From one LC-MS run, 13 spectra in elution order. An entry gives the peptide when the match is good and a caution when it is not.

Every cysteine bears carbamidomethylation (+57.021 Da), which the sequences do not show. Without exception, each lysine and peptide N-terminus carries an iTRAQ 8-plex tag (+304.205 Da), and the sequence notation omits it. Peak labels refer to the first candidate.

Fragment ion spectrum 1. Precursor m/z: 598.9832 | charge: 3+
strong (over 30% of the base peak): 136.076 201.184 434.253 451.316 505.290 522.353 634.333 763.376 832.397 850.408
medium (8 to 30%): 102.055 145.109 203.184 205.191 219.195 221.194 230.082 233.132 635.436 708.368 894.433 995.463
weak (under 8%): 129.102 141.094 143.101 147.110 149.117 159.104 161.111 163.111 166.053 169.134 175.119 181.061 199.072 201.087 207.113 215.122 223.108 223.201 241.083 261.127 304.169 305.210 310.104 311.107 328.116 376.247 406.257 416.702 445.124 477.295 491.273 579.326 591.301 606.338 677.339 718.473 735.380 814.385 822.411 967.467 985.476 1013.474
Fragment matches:
| m/z | ion |
|---|---|
| 102.06 | imm(E) |
| 136.08 | imm(Y) |
| 201.09 | internal AE |
| 233.13 | internal M[+15.9949]L-CO |
| 261.13 | internal M[+15.9949]L |
| 305.21 | whole tag |
| 311.11 | internal YM[+15.9949] |
| 406.26 | a1 |
| 434.25 | b1 |
| 451.32 | y1 |
| 477.30 | a2 |
| 505.29 | b2 |
| 522.35 | y2 |
| 606.34 | a3 |
| 634.33 | b3 |
| 635.44 | y3 |
| 718.47 | y4-CH4SO |
| 735.38 | a4 |
| 763.38 | b4 |
| 822.41 | a5 |
| 832.40 | b5-H2O |
| 850.41 | b5 |
| 985.48 | a6 |
| 995.46 | b6-H2O |
| 1013.47 | b6 |
Best candidate: EAEESYM[+15.9949]LAK
Estimated confidence: very strong, 99%

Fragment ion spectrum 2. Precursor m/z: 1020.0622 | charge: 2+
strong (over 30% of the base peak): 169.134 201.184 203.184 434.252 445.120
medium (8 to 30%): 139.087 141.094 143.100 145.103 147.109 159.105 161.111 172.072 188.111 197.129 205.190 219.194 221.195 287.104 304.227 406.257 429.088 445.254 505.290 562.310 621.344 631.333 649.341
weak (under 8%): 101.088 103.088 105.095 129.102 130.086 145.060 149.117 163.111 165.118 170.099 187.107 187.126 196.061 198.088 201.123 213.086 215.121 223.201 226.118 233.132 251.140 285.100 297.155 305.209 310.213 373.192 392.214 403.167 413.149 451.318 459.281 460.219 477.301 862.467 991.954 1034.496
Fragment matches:
| m/z | ion |
|---|---|
| 305.21 | whole tag |
| 310.21 | internal PVL |
| 406.26 | a1 |
| 434.25 | b1 |
| 451.32 | y1 |
| 477.30 | a2 |
| 505.29 | b2 |
| 562.31 | b3 |
| 621.34 | a4 |
| 631.33 | b4-H2O |
| 649.34 | b4 |
| 1034.50 | b8 |
Best candidate: EAGSVNGDPVLSGTK
Estimated confidence: very strong, 99%

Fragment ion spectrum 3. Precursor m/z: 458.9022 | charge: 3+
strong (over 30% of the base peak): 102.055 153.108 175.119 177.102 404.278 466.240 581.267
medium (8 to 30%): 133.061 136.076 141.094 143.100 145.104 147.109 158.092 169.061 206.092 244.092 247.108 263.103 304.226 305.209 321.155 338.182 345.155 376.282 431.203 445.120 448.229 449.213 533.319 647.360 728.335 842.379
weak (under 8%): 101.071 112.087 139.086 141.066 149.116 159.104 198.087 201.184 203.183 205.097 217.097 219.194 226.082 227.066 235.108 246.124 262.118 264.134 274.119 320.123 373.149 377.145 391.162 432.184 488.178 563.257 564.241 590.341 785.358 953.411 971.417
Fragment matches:
| m/z | ion |
|---|---|
| 101.07 | imm(Q) |
| 102.06 | imm(E) |
| 112.09 | imm(R-NH3) |
| 136.08 | imm(Y) |
| 158.09 | y1-NH3 |
| 175.12 | y1 |
| 177.10 | internal GF-CO |
| 205.10 | internal GF |
| 235.11 | internal FD-CO |
| 244.09 | internal DQ |
| 262.12 | internal GGF |
| 263.10 | internal FD |
| 305.21 | whole tag |
| 320.12 | internal GFD |
| 321.16 | y2-NH3 |
| 338.18 | y2 |
| 376.28 | a1 |
| 377.15 | internal GGFD |
| 391.16 | internal FDQ |
| 404.28 | b1 |
| 448.23 | y3-H2O |
| 449.21 | y3-NH3 |
| 466.24 | y3 |
| 533.32 | b2 |
| 563.26 | y4-H2O |
| 564.24 | y4-NH3 |
| 581.27 | y4 |
| 590.34 | b3 |
| 647.36 | b4 |
| 728.34 | y5 |
| 785.36 | y6 |
| 842.38 | y7 |
| 953.41 | y8-H2O |
| 971.42 | y8 |
Best candidate: VEGGFDQYR
Estimated confidence: very strong, 99%

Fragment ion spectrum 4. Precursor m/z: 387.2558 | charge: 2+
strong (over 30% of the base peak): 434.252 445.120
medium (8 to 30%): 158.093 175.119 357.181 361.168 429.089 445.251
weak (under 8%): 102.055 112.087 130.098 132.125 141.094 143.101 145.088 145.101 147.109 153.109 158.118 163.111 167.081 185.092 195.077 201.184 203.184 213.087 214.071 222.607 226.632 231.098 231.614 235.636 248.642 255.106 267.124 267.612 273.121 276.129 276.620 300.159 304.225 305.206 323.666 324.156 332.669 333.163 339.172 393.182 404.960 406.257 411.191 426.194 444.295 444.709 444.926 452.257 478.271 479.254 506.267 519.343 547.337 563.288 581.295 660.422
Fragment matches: nothing assigned
Best candidate: no reliable match

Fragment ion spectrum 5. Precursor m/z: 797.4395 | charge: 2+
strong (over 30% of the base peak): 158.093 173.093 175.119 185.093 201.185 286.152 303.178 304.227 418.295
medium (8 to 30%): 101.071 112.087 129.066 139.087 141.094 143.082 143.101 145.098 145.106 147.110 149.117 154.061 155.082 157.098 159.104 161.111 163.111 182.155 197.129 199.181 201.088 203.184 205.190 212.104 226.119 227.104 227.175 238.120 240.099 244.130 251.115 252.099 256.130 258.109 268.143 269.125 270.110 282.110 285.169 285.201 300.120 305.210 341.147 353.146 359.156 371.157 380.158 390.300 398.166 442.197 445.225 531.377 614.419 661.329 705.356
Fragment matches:
| m/z | ion |
|---|---|
| 101.07 | imm(Q) |
| 112.09 | imm(R-NH3) |
| 158.09 | y1-NH3 |
| 175.12 | y1 |
| 226.12 | internal TAA-H2O |
| 244.13 | internal TAA |
| 258.11 | internal AAD |
| 285.17 | y2-H2O |
| 286.15 | y2-NH3 |
| 303.18 | y2 |
| 305.21 | whole tag |
| 359.16 | internal TAAD |
| 390.30 | a1 |
| 418.30 | b1 |
| 531.38 | b2 |
| 614.42 | b3-H2O |
| 705.36 | y6 |
Best candidate: LITAADTTAEQR
Estimated confidence: strong, 90%

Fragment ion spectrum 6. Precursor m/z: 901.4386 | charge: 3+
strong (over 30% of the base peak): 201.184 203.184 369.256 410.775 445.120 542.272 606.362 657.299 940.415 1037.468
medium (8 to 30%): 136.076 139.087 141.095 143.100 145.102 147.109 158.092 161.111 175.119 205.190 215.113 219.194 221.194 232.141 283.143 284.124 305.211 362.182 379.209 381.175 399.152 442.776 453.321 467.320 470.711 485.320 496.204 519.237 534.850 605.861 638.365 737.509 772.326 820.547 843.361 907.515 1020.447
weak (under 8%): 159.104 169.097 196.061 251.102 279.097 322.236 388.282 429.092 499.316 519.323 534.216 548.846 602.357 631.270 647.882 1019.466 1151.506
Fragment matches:
| m/z | ion |
|---|---|
| 136.08 | imm(Y) |
| 158.09 | y1-NH3 |
| 169.10 | internal PA |
| 175.12 | y1 |
| 215.11 | y2-NH3 |
| 232.14 | y2 |
| 251.10 | internal YD-CO |
| 279.10 | internal YD |
| 284.12 | internal PAD |
| 305.21 | whole tag |
| 362.18 | y3-NH3 |
| 369.26 | b1^2+ |
| 379.21 | y3 |
| 381.18 | internal PPAD |
| 399.15 | internal PADD |
| 442.78 | b2^2+ |
| 470.71 | y8^2+ |
| 496.20 | internal PPADD |
| 499.32 | b3^2+ |
| 519.24 | y9^2+ |
| 542.27 | y4 |
| 638.37 | b5^2+ |
| 657.30 | y5 |
| 737.51 | b1 |
| 772.33 | y6 |
| 820.55 | b2-CH4SO |
| 843.36 | y7 |
| 940.42 | y8 |
| 1019.47 | y9-H2O |
| 1020.45 | y9-NH3 |
| 1037.47 | y9 |
| 1151.51 | y10 |
Best candidate: KM[+15.9949]LYDM[+15.9949]ENPPADDYFGR
Estimated confidence: very strong, 99%

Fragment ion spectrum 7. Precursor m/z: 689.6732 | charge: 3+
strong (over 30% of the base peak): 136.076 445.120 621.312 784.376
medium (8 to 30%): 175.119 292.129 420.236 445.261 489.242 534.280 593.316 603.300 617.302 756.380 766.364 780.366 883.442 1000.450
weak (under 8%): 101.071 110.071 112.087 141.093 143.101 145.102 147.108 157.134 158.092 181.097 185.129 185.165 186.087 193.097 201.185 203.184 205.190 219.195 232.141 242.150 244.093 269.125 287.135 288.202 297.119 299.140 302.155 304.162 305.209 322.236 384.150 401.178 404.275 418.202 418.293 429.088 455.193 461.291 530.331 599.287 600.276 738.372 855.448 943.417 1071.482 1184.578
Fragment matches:
| m/z | ion |
|---|---|
| 101.07 | imm(Q) |
| 112.09 | imm(R-NH3) |
| 136.08 | imm(Y) |
| 157.13 | internal IA-CO |
| 158.09 | y1-NH3 |
| 175.12 | y1 |
| 185.13 | internal IA |
| 186.09 | internal AN |
| 242.15 | internal IAG |
| 244.09 | internal NE |
| 287.14 | y2-NH3 |
| 292.13 | internal YQ |
| 304.16 | y2 |
| 305.21 | whole tag |
| 384.15 | internal GYY |
| 401.18 | y3-NH3 |
| 418.20 | y3 |
| 420.24 | b1 |
| 455.19 | internal YYQ |
| 489.24 | y4 |
| 534.28 | b2 |
| 593.32 | a3 |
| 599.29 | y5-H2O |
| 600.28 | y5-NH3 |
| 603.30 | b3-H2O |
| 617.30 | y5 |
| 621.31 | b3 |
| 756.38 | a4 |
| 766.36 | b4-H2O |
| 780.37 | y6 |
| 784.38 | b4 |
| 855.45 | a5 |
| 883.44 | b5 |
| 943.42 | y7 |
| 1000.45 | y8 |
| 1071.48 | y9 |
| 1184.58 | y10 |
Best candidate: DNSYVIAGYYQANER
Estimated confidence: very strong, 99%

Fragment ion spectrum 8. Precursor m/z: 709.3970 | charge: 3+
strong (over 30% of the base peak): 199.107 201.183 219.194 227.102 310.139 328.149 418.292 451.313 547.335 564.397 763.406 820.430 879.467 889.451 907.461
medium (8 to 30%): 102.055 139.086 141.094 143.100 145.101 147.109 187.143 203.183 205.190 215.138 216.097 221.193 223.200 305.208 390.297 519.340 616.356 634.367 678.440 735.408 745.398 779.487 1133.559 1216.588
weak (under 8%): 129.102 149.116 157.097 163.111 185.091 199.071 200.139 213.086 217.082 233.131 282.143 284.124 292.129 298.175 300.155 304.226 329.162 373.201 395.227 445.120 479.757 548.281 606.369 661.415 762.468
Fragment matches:
| m/z | ion |
|---|---|
| 102.06 | imm(E) |
| 157.10 | internal SP-CO |
| 185.09 | internal SP |
| 187.14 | internal TL-CO |
| 199.07 | internal ES-H2O |
| 199.11 | internal PE-CO |
| 215.14 | internal TL |
| 216.10 | internal TN |
| 217.08 | internal ES |
| 227.10 | internal PE |
| 305.21 | whole tag |
| 310.14 | internal PET-H2O |
| 328.15 | internal PET |
| 390.30 | a1 |
| 418.29 | b1 |
| 451.31 | y1 |
| 519.34 | a2 |
| 547.34 | b2 |
| 564.40 | y2 |
| 606.37 | a3 |
| 616.36 | b3-H2O |
| 634.37 | b3 |
| 661.42 | y3-NH3 |
| 678.44 | y3 |
| 735.41 | a4 |
| 745.40 | b4-H2O |
| 763.41 | b4 |
| 779.49 | y4 |
| 820.43 | b5 |
| 879.47 | a6 |
| 889.45 | b6-H2O |
| 907.46 | b6 |
| 1133.56 | b8 |
| 1216.59 | b9-H2O |
Best candidate: LESEGSPETLTNLK
Estimated confidence: very strong, 99%

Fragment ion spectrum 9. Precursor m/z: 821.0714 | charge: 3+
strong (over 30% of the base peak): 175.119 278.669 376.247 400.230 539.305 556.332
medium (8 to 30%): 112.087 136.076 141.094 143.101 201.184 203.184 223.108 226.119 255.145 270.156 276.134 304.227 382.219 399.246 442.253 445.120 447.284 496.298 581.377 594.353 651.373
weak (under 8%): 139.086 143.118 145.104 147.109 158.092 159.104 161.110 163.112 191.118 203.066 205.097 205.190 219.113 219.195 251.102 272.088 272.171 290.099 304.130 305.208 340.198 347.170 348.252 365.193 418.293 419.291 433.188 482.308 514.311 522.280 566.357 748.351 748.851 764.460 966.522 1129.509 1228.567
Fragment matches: nothing assigned
Best candidate: unidentified

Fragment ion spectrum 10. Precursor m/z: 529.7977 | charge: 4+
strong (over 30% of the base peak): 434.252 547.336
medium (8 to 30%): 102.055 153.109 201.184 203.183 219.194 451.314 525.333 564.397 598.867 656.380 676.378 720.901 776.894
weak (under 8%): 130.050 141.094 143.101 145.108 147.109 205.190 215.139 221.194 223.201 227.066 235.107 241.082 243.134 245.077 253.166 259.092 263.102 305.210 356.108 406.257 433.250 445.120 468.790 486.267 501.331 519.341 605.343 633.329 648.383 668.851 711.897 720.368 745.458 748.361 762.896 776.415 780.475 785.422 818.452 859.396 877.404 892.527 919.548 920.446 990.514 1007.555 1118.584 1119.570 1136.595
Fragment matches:
| m/z | ion |
|---|---|
| 102.06 | imm(E) |
| 215.14 | internal LE-CO |
| 227.07 | internal ED-H2O |
| 235.11 | internal DF-CO |
| 241.08 | internal EE-H2O |
| 243.13 | internal LE |
| 245.08 | internal ED |
| 259.09 | internal EE |
| 263.10 | internal DF |
| 305.21 | whole tag |
| 406.26 | a1 |
| 434.25 | b1 |
| 451.31 | y1 |
| 468.79 | y5^2+ |
| 486.27 | internal IRSE |
| 519.34 | a2 |
| 525.33 | y6^2+ |
| 547.34 | b2 |
| 564.40 | y2 |
| 598.87 | y7^2+ |
| 648.38 | a3 |
| 656.38 | y8^2+ |
| 668.85 | b8^2+ |
| 676.38 | b3 |
| 711.90 | y9-H2O^2+ |
| 720.90 | y9^2+ |
| 776.42 | y10-H2O^2+ |
| 776.89 | b10^2+ |
| 780.48 | y4 |
| 785.42 | y10^2+ |
| 919.55 | y5-NH3 |
| 920.45 | b5 |
Best candidate: ELEEDFIRSELK
Estimated confidence: very strong, 99%

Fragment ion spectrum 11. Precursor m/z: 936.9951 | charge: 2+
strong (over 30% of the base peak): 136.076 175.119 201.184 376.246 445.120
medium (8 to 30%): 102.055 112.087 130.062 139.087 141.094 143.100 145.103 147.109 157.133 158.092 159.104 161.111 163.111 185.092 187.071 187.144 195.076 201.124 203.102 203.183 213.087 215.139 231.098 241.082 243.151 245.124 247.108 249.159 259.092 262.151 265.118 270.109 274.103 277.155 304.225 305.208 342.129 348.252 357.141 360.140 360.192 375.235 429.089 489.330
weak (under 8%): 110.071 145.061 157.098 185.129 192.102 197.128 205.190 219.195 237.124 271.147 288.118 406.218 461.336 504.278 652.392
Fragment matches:
| m/z | ion |
|---|---|
| 102.06 | imm(E) |
| 112.09 | imm(R-NH3) |
| 136.08 | imm(Y) |
| 158.09 | y1-NH3 |
| 175.12 | y1 |
| 245.12 | y2-NH3 |
| 262.15 | y2 |
| 270.11 | internal GET-H2O |
| 274.10 | internal SGE |
| 288.12 | internal GET |
| 305.21 | whole tag |
| 342.13 | internal ETE-H2O |
| 348.25 | a1 |
| 360.14 | internal ETE |
| 375.24 | y3 |
| 376.25 | b1 |
| 461.34 | a2 |
| 489.33 | b2 |
| 504.28 | y4 |
| 652.39 | b3 |
Best candidate: ALYTLSGETEELSR
Estimated confidence: very strong, 99%

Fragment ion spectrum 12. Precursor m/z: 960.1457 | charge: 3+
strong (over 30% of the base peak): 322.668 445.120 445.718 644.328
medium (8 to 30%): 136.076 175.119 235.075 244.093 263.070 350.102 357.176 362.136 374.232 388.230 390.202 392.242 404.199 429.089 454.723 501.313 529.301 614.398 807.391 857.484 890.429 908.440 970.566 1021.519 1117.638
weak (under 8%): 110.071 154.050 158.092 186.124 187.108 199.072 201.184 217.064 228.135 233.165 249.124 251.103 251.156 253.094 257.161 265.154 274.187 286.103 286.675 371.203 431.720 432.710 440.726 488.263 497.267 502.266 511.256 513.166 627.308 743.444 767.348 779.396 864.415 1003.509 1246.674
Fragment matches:
| m/z | ion |
|---|---|
| 110.07 | imm(H) |
| 136.08 | imm(Y) |
| 158.09 | y1-NH3 |
| 175.12 | y1 |
| 217.06 | internal SM[+15.9949]-H2O |
| 228.14 | internal IN |
| 235.08 | internal SM[+15.9949] |
| 244.09 | internal NE |
| 251.10 | internal YS |
| 251.16 | y4^2+ |
| 253.09 | internal HD |
| 257.16 | y2-NH3 |
| 263.07 | internal M[+15.9949]D |
| 265.15 | b2^2+ |
| 274.19 | y2 |
| 322.67 | b3^2+ |
| 350.10 | internal SM[+15.9949]D |
| 357.18 | internal INE |
| 362.14 | internal M[+15.9949]DV |
| 371.20 | y3-NH3 |
| 388.23 | y3 |
| 390.20 | internal EFI |
| 392.24 | b1 |
| 404.20 | b4^2+ |
| 445.72 | b5-H2O^2+ |
| 454.72 | b5^2+ |
| 501.31 | y4 |
| 502.27 | b6-H2O^2+ |
| 513.17 | internal YSM[+15.9949]D |
| 529.30 | b2 |
| 614.40 | y5 |
| 627.31 | b8-H2O^2+ |
| 644.33 | b3 |
| 743.44 | y6 |
| 767.35 | b10^2+ |
| 779.40 | a4 |
| 807.39 | b4 |
| 857.48 | y7 |
| 890.43 | b5-H2O |
| 908.44 | b5 |
| 970.57 | y8 |
| 1003.51 | b6-H2O |
| 1021.52 | b6 |
| 1117.64 | y9 |
| 1246.67 | y10 |
Best candidate: SHDYTIYSM[+15.9949]DVEFINEILNVR
Estimated confidence: very strong, 99%

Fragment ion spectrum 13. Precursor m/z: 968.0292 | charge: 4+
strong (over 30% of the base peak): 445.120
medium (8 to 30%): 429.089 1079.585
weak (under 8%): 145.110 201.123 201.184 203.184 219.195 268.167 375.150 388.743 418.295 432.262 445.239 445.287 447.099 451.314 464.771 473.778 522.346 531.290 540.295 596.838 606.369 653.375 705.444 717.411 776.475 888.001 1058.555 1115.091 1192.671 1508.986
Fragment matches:
| m/z | ion |
|---|---|
| 418.30 | b1 |
| 451.31 | y1 |
| 522.35 | y2 |
| 606.37 | b3 |
| 705.44 | b4 |
| 717.41 | y10^2+ |
| 776.48 | b5 |
| 888.00 | y13^2+ |
| 1079.59 | b8 |
| 1192.67 | b9 |
Best candidate: LSTVASTDILATVLEEM[+15.9949]PPFPERESSILAK
Estimated confidence: strong, 90%

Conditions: Organism of origin: Rattus rattus. Conditions of this sample: material: INS-1E insulinoma cells; strain: INS-1E. Proteolytic enzyme: trypsin. Acquired on LTQ Orbitrap Velos with HCD.